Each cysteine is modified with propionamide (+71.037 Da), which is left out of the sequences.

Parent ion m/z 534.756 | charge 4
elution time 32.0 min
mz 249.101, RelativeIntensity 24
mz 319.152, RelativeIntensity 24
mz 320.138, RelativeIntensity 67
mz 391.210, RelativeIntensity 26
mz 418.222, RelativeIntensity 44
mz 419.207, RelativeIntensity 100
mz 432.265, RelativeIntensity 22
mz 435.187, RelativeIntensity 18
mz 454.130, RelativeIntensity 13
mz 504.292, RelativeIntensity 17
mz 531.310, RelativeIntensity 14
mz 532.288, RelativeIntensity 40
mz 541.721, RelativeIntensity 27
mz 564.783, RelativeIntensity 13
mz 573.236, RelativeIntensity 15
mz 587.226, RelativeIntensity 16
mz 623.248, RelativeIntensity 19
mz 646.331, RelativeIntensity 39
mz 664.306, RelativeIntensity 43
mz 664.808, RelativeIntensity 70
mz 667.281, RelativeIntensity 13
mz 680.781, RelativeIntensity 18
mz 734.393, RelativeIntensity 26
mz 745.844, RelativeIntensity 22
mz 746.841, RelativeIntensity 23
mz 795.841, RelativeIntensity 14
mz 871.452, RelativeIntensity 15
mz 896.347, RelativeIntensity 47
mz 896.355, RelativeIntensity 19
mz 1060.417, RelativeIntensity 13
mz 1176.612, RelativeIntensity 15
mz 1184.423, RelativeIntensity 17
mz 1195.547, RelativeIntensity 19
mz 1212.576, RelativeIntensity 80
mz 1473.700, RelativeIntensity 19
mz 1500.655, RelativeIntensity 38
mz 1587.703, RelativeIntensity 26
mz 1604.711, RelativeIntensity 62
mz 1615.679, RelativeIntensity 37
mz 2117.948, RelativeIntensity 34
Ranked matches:
1. (-17.03)-QHAVINYDQDRDEHWVK (99%)
Modifications: cyclisation to pyroglutamate on the N-terminus | Molecular formula: C94H134N28O30 | Calculated mass: 2134.9821 Da | Matched intensity: 49% | Bonds covered: 8 of 16 | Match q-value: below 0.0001 | From protein: Centrosomal protein of 170 kDa protein B (CEP170B, Q9Y4F5) | Location: 42-58 | Residues whose order the peaks leave open: Q1-H2, Q9-H14, W15-K17
Assigned peaks: y3 432.265 | y9 1212.576 | y10^2 664.306 | y11^2 745.844 | y12 1604.711 | b2 249.101 | b3 320.138 | b4 419.207 | b5 532.288 | b6 646.331 | y9-NH3 1195.547 | y12-NH3 1587.703 | a4 391.210 | a5 504.292

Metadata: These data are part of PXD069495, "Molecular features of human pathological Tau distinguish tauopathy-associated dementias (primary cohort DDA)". Derived from Homo sapiens. Recorded for this sample: material: cerebral cortex; clinical group: chronic traumatic encephalopathy; extract: sarkosyl-insoluble fraction. The digest was prepared with trypsin. The mass spectrometer used for acquisition was timsTOF Pro.